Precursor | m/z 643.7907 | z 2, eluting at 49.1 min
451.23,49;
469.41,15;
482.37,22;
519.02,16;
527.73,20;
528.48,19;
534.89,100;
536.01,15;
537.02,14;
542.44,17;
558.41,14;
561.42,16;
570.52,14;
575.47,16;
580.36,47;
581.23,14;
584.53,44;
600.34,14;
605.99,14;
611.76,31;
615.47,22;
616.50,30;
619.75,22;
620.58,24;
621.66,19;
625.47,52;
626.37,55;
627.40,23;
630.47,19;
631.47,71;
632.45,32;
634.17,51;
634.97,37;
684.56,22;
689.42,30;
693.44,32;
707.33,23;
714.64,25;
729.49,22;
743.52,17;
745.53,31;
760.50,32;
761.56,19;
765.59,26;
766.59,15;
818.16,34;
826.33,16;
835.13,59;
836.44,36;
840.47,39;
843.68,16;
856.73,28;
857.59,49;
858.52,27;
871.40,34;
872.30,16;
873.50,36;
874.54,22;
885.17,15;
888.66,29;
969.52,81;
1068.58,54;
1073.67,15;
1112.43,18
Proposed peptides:
* SMVEM[+15.9949]LEFER (confidence 99%)
PTMs: oxidation on M5; Molecular formula: C54H87N13O19S2; Mass error: -1.1 ppm; Share of listed intensity explained: 28%; Backbone bonds with an ion: 7 of 9; Neutral mass: 1285.567 Da; Order not shown by the fragments: F8-R10
Marked peaks: y3 (451.23) | y8++ (534.89) | y4 (580.36) | y4 iso1 (581.23) | y9++ (600.34) | b6-H2O (689.42) | y5 (693.44) | b6 (707.33) | b7 (836.44) | y6 (840.47) | y7 (969.52) | y8 (1068.58)

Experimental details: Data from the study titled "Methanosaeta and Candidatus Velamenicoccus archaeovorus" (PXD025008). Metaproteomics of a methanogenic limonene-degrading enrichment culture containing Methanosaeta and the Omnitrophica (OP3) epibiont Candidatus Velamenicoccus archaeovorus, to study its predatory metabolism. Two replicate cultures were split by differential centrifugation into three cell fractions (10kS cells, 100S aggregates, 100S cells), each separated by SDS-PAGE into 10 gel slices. The sample: run type: fraction series; organism: Methanosaeta and Candidatus Velamenicoccus archaeovorus (enrichment culture); material: cells; medium: methanogenic medium with limonene as carbon source; extract: 10 000 S pellet (10kS cells); fraction: gel slice 02. The peptides result from digestion with trypsin. Fragmentation: CID; instrument: LTQ Orbitrap Velos. Low-resolution MS/MS; allow 0.5 m/z on fragment masses.